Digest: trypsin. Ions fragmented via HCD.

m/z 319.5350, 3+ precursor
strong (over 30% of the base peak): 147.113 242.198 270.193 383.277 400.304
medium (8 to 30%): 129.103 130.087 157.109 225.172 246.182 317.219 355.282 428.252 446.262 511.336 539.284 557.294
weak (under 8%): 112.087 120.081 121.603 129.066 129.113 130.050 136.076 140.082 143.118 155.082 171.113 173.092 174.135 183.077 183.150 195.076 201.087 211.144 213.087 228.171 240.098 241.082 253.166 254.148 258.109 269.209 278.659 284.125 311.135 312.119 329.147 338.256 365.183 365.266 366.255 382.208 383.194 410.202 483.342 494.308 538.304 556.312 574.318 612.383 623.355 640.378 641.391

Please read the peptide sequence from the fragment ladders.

The precursor m/z of 319.5350 at charge 3+ translates to a neutral mass of 955.583 Da.

From a start of water plus a proton (19.018), the y ions read from the C-terminal end:
y1 147.113: +128.095 = K
y2 246.182: +99.069 = V
y3 317.219: +71.037 = A
y4 446.262: +129.043 = E
y5 574.318: +128.056 = Q
Gap between the last y ion and the whole peptide (MH+): 382.27 = an unresolved gap

b ladder as read from the N-terminus, with a proton (1.007) as the base:
b2 270.193: +269.186 = possibly L/I + R
b3 383.277: +113.084 = L/I
b4 511.336: +128.059 = Q
b5 640.378: +129.042 = E
The last b ion falls 298.20 short of MH+ minus water, which corresponds to an unresolved gap

From these steps alone: [269.186 Da]LQEAVK. Leu and Ile weigh the same, so both are written L.

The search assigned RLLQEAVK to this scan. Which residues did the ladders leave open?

269.186 = RL (calculated 269.185)
Calculated mass 955.581 Da; observed 955.583 Da.

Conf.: near certain
Peak identities: 112.09 [Imm-R-NH3], 129.10 [y1-H2O], 129.11 [a1], 130.09 [y1-NH3], 143.12 [internal AV-CO], 147.11 [y1], 171.11 [internal AV], 173.09 [internal EA-CO], 183.08 [internal EA-H2O], 201.09 [internal EA], 228.17 [y2-H2O], 240.10 [internal QE-H2O], 242.20 [a2], 246.18 [y2], 253.17 [b2-NH3], 258.11 [internal QE], 270.19 [b2], 278.66 [y5-H2O 2+], 311.14 [internal QEA-H2O], 317.22 [y3], 329.15 [internal QEA], 355.28 [a3], 365.27 [b3-H2O], 383.28 [b3], 428.25 [y4-H2O], 446.26 [y4], 483.34 [a4], 494.31 [b4-NH3], 511.34 [b4], 556.31 [y5-H2O], 557.29 [y5-NH3], 574.32 [y5], 612.38 [a5], 623.36 [b5-NH3], 640.38 [b5]